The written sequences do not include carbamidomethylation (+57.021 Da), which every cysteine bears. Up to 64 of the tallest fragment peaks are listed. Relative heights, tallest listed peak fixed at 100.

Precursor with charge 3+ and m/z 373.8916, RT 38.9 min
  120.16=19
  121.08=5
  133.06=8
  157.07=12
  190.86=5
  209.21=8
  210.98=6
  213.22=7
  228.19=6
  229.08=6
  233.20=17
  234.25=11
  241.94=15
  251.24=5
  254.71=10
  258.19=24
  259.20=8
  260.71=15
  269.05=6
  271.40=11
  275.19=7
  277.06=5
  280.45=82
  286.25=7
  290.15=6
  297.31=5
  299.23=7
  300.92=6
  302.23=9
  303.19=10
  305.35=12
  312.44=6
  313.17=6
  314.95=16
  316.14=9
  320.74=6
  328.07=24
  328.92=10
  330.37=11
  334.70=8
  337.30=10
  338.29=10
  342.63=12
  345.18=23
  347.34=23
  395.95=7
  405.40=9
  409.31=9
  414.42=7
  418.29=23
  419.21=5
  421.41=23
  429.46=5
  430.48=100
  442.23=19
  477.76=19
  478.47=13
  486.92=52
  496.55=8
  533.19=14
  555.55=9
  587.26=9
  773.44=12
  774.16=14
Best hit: FIRGLDALSK
Estimated probability: 99%
Modifications: none; Precursor error: +7.3 ppm; Matched intensity: 32%; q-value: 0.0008; Organism: Mus musculus; Stretches of unproven order: G4-L5, L8-K10
Annotation: y3+ = 347.34; y4+ = 418.29; y5+ = 533.19; y8++ = 430.48; y9++ = 486.92; b3++ = 209.21; b5+ = 587.26; b7+ = 773.44; a2+ = 233.20; imm(F) = 120.16; y4+ iso1 = 419.21

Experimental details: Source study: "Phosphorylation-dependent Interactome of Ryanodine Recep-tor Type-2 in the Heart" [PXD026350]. In terms of species, the sample is from Mus musculus. Sample details: material: heart ventricle lysate. Digestion: trypsin. Spectra were acquired by CID fragmentation; the instrument was LTQ Orbitrap Discovery. Fragment m/z values are accurate only to about 0.5.